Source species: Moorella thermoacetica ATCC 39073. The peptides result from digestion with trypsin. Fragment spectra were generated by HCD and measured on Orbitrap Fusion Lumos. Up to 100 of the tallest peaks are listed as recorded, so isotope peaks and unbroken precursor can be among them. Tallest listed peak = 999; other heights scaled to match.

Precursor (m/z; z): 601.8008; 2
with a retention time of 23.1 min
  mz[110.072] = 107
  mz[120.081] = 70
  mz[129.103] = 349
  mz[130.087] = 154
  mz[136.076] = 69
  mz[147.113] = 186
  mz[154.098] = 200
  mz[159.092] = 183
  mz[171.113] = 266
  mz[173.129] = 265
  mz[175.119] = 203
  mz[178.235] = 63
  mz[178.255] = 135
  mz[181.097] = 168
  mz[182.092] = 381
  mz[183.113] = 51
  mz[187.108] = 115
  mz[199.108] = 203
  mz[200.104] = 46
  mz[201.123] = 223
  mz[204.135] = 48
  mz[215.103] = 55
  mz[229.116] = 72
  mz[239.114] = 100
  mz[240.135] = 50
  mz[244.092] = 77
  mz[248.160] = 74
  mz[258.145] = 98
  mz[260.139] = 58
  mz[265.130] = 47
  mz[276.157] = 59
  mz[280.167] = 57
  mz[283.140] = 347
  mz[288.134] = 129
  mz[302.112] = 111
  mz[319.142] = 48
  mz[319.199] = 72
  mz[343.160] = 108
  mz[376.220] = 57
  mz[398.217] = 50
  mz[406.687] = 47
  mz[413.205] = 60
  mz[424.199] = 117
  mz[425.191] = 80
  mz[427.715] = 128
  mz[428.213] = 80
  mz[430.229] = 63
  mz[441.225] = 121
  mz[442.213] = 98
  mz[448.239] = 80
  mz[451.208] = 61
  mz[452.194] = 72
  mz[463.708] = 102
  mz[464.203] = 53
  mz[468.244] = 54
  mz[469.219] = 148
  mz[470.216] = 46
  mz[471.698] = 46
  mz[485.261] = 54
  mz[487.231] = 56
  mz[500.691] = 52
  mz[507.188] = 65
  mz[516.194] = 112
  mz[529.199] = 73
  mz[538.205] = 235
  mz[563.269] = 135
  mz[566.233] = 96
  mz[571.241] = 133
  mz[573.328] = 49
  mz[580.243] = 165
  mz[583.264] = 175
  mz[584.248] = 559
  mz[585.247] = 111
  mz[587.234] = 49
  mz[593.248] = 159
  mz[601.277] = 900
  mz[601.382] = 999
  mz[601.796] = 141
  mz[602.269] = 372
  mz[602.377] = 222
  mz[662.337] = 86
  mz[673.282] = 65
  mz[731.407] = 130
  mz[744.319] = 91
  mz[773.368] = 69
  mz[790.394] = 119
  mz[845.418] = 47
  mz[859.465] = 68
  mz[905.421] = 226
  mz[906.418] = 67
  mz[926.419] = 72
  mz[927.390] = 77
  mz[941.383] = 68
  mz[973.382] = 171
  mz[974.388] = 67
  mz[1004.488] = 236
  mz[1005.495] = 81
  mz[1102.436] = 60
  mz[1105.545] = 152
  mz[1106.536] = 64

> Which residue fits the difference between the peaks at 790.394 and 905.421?
A residue mass of 115.027, that of aspartate (D), matches the observed gap of 115.027.

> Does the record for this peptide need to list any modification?
Modifications to report: none.

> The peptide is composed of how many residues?
The peptide is 11 residues long.

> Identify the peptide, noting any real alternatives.
- PTVDQVDEATK (0.99)

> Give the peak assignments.
y_1: 147.11
y_2: 248.16
y_3: 319.20
y_4: 448.24
y_5: 563.27
y_6: 662.34
y_7: 790.39
y_8: 905.42
y_9: 1004.49
y_10: 1105.55
b_2: 199.11
b_4: 413.21
y_1-H2O: 129.10
y_1-NH3: 130.09
y_4-H2O: 430.23
y_7-NH3: 773.37
b_2-H2O: 181.10
b_3-H2O: 280.17
a_2: 171.11
parent++: 601.80
int VDQ: 343.16
y_8 iso1: 906.42
y_9 iso1: 1005.50

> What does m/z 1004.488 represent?
The ion y_9 gives the peak at m/z 1004.488; it corresponds to the last 9 residues (VDQVDEATK), charge 1+.

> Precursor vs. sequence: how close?
The deviation from the calculated m/z of 601.7986 is +3.7 ppm.